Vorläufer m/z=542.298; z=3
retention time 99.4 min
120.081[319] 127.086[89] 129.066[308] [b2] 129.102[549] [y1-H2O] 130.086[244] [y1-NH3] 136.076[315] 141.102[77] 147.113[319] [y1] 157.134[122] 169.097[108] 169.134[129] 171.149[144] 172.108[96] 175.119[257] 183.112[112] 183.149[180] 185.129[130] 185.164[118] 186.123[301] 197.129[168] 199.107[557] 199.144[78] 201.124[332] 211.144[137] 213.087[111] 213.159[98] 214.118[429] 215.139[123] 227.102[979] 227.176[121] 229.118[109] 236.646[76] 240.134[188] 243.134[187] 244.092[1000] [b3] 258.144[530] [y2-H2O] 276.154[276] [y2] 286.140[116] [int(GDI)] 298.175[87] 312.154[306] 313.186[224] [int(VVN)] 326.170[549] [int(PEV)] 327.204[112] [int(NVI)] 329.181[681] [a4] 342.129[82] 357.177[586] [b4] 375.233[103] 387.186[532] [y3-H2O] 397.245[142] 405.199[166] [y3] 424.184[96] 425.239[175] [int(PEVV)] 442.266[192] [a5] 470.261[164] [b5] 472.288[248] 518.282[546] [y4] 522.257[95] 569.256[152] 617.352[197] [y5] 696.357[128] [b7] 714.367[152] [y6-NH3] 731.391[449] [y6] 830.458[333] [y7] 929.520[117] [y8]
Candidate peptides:
#1 AGDIIPEVVNVIEEK | 99%
Calculated monoisotopic mass: 1623.8720 Da | Bonds covered: 12 of 14 | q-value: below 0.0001 | Protein match: DNA ligase (ligA, A0A0B6AHU1) | Protein positions: 376-390 | Protein's organism: Priestia megaterium | Residues the ladder does not order: A1-G2, P6-E7

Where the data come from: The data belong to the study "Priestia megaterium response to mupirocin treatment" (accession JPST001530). The sample was taken from Priestia megaterium NBRC 15308 = ATCC 14581. The sample: strain: NBRC 15308 (ATCC 14581). Digestion enzyme: trypsin. Run on Q Exactive.